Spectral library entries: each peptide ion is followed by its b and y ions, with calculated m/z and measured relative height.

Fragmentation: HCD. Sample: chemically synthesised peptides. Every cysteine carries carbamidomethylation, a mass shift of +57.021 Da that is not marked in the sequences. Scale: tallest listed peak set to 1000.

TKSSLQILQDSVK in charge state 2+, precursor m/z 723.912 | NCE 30
m=147.113 i=162 <y1>
m=230.150 i=613 <b2>
m=246.181 i=45 <y2>
m=317.182 i=165 <b3>
m=333.213 i=170 <y3>
m=404.214 i=62 <b4>
m=448.240 i=136 <y4>
m=500.295 i=21 <b9++>
m=517.298 i=103 <b5>
m=522.308 i=6 <y9++>
m=557.809 i=14 <b10++>
m=576.299 i=182 <y5>
m=601.325 i=10 <b11++>
m=609.340 i=12 <y11++>
m=645.357 i=97 <b6>
m=673.388 i=162 <y12++>
m=689.383 i=384 <y6>
m=758.441 i=132 <b7>
m=802.467 i=279 <y7>
m=871.525 i=68 <b8>
m=930.525 i=321 <y8>
m=999.583 i=30 <b9>
m=1043.609 i=145 <y9>
m=1114.610 i=67 <b10>
m=1130.642 i=269 <y10>
m=1201.642 i=64 <b11>
m=1217.674 i=1000 <y11>
m=1300.711 i=26 <b12>

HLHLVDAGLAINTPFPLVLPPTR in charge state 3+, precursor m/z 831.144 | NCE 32
m=175.119 i=125 <y1>
m=251.150 i=173 <b2>
m=422.227 i=226 <b8++>
m=446.784 i=173 <y8++>
m=470.272 i=762 <y4>
m=478.769 i=321 <b9++>
m=501.293 i=87 <b4>
m=514.288 i=377 <b10++>
m=583.356 i=271 <y5>
m=600.362 i=65 <b5>
m=627.851 i=64 <b12++>
m=678.375 i=72 <b13++>
m=682.425 i=232 <y6>
m=715.389 i=97 <b6>
m=786.426 i=93 <b7>
m=795.509 i=90 <y7>
m=843.447 i=302 <b8>
m=892.561 i=628 <y8>
m=956.531 i=214 <b9>
m=1027.568 i=414 <b10>
m=1039.630 i=142 <y9>
m=1136.683 i=1000 <y10>
m=1140.652 i=172 <b11>
m=1237.730 i=108 <y11>
m=1254.695 i=78 <b12>
m=1351.773 i=211 <y12>
m=1355.743 i=55 <b13>

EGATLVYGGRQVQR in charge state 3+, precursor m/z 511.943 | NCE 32
m=175.119 i=66 <y1>
m=187.071 i=33 <b2>
m=258.108 i=13 <b3>
m=303.178 i=8 <y2>
m=359.156 i=3 <b4>
m=372.217 i=13 <y6++>
m=400.728 i=125 <y7++>
m=402.246 i=9 <y3>
m=482.260 i=648 <y8++>
m=530.305 i=18 <y4>
m=531.794 i=1000 <y9++>
m=588.336 i=524 <y10++>
m=638.860 i=266 <y11++>
m=674.378 i=112 <y12++>
m=702.889 i=102 <y13++>
m=800.449 i=4 <y7>
m=963.512 i=2 <y8>

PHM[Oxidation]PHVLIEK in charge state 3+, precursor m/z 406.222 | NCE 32
m=147.113 i=855 <y1>
m=235.119 i=1000 <b2>
m=276.155 i=603 <y2>
m=308.637 i=729 <b5++>
m=358.171 i=908 <b6++>
m=382.154 i=241 <b3>
m=389.239 i=234 <y3>
m=414.713 i=513 <b7++>
m=418.255 i=179 <y7++>
m=502.324 i=398 <y4>
m=560.303 i=182 <y9++>
m=601.392 i=266 <y5>
m=616.266 i=247 <b5>
m=715.334 i=133 <b6>
m=835.504 i=439 <y7>